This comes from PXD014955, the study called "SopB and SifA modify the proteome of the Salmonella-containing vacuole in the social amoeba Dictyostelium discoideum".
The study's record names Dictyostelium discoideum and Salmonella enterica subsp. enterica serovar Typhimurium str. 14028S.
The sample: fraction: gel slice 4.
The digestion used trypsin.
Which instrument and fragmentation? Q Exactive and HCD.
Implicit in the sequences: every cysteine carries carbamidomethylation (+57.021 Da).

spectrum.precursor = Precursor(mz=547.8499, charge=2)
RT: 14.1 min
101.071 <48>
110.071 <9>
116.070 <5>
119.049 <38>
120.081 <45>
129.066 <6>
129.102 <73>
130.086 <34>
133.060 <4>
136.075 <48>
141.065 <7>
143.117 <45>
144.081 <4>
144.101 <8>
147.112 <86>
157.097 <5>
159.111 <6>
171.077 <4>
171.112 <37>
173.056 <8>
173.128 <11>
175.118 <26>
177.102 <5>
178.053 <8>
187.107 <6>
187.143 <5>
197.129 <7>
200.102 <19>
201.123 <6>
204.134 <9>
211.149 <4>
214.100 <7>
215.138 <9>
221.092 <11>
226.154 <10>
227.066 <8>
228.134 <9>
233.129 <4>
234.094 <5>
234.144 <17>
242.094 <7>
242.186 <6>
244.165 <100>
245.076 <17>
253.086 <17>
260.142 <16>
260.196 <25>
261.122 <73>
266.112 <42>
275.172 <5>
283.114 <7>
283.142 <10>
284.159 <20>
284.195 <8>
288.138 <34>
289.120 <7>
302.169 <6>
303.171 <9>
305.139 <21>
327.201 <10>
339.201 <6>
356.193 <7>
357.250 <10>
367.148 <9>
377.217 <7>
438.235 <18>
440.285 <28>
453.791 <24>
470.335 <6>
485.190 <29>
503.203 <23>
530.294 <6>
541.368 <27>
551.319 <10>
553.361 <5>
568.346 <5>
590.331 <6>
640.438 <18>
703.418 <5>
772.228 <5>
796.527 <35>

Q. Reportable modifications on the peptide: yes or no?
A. Modifications to report: none.

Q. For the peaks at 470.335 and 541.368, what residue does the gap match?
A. The spacing of 71.033 matches alanine (A), whose residue mass is 71.037.

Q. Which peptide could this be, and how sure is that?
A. VAQGVVALIPK
Confidence: very high, 99%

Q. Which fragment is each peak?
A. 101.071 = Q immonium, 129.102 = y1-18, 130.086 = y1-17, 143.117 = a2, 147.112 = y1, 171.112 = b2, 226.154 = y2-18, 244.165 = y2, 284.195 = int VAL, 327.201 = int GVVA, 356.193 = b4, 357.250 = y3, 438.235 = b5-17, 470.335 = y4, 541.368 = y5, 640.438 = y6, 796.527 = y8